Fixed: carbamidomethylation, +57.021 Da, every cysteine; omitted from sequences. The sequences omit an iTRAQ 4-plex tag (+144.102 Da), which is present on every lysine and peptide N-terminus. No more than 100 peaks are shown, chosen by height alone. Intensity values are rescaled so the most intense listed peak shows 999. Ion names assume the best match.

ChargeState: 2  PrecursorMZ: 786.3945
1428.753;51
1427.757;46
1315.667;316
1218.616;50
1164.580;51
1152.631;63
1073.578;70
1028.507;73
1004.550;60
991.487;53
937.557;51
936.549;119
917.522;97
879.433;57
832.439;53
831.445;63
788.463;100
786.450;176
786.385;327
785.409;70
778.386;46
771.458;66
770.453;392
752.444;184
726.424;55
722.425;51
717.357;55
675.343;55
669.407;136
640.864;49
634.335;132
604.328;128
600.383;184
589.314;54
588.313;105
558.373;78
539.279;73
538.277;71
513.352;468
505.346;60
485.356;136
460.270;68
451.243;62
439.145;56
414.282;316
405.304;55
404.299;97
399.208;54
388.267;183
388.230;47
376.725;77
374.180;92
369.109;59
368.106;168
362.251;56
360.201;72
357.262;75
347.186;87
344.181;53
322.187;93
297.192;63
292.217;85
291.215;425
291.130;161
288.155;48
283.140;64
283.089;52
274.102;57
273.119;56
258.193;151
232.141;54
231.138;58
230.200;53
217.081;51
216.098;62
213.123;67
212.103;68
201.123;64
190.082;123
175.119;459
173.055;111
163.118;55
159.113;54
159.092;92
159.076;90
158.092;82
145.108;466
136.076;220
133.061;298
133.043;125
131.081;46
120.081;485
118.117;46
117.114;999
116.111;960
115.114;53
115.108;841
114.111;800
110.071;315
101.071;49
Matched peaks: y1 at 133.061; y2 at 190.082; y3 at 291.130; b1 at 258.193; b2 at 357.262; b3 at 414.282; b4 at 513.352; b5 at 600.383; b7 at 788.463; y2-17 at 173.055; y3-18 at 273.119; y3-17 at 274.102; b6-18 at 669.407; b7-18 at 770.453; b8-18 at 917.522; b10-18 at 1164.580; a1 at 230.200; a4 at 485.356; SVT internal at 288.155; imm. F at 120.081; imm. C(cam) at 133.043; whole tag at 145.108; reporter at 114.111; reporter at 115.108; reporter at 115.114; reporter at 116.111; reporter at 117.114; reporter isotope at 118.117; b7-18 isotope at 771.458
Interpretation: LVGVSSTFCSVTGN, 0.99
Chemical formula: C64[13C]3H110N17[15N]O23S
Error: -2.4 ppm
Matched intensity: 53%
Bonds covered: 9 of 13
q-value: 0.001
From protein: Complement decay-accelerating factor, GPI-anchored (Cd55, Q61475)
Protein positions: 196-209
Species: Mus musculus
Observed mass: 1570.774 Da

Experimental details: Sample origin: Mus musculus. Recorded for this sample: material: sperm; itraq mix: Cmtm4 knockout and wild type. Digestion: trypsin. The mass spectrometer used for acquisition was Q Exactive.